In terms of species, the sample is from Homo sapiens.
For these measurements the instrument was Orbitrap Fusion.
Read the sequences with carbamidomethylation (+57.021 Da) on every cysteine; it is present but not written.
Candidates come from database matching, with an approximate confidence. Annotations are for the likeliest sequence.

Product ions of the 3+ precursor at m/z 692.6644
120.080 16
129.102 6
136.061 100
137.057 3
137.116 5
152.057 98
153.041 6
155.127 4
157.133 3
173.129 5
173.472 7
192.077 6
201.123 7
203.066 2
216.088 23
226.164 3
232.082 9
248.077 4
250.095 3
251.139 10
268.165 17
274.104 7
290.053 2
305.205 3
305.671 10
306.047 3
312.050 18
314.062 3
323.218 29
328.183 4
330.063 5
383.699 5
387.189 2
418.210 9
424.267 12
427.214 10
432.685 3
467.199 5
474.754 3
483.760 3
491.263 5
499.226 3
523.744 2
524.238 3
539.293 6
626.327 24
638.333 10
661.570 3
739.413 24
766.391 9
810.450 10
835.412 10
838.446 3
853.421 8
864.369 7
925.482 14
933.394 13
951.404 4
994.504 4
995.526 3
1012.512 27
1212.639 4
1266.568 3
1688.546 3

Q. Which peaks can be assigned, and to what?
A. y3 (323.218), y10 (1012.512), y6 (626.327), y7 (739.413), b2 (268.165), imm(F) (120.080), y9 (925.482), b8-H2O (933.394), y4 (424.267), y8 (810.450), b2-NH3 (251.139), b8-H3PO4^2+ (427.214), b6-H3PO4 (638.333), b7-H3PO4 (766.391), b8-H3PO4 (853.421), int. SL (201.123), int. SDA (274.104), b7 (864.369), y5 (539.293), b7-H3PO4^2+ (383.699), int. SL-CO (173.129), b8-H2O^2+ (467.199), b5-H3PO4 (491.263), y1-H2O (137.116), y1 (155.127), b8 (951.404), y12 (1212.639), y10-H2O (994.504), y3-H2O (305.205), b7^2+ (432.685), b9-NH3^2+ (524.238), y2 (226.164), b9-H3PO4^2+ (483.760), b11 (1266.568), int. SD (203.066), int. LSDA (387.189), b9-H2O^2+ (523.744)

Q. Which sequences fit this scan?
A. TR[Label:13C(6)15N(4)]PGS[Phospho]FQSLSDALSDTPAK[Label:13C(6)15N(2)] (99%)

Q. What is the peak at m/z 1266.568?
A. m/z 1266.568, ion b11, the first 11 residues (TRPGSFQSLSD), charge 1+.

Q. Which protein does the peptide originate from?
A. Spermatogenesis-defective protein 39 homolog (VIPAS39, Q9H9C1), residues 117 to 135.

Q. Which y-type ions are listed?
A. y1, y2, y3, y4, y5, y6, y7, y8, y9, y10 and y12.

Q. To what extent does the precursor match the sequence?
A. The theoretical m/z is 692.6637, which gives an error of +1.1 ppm.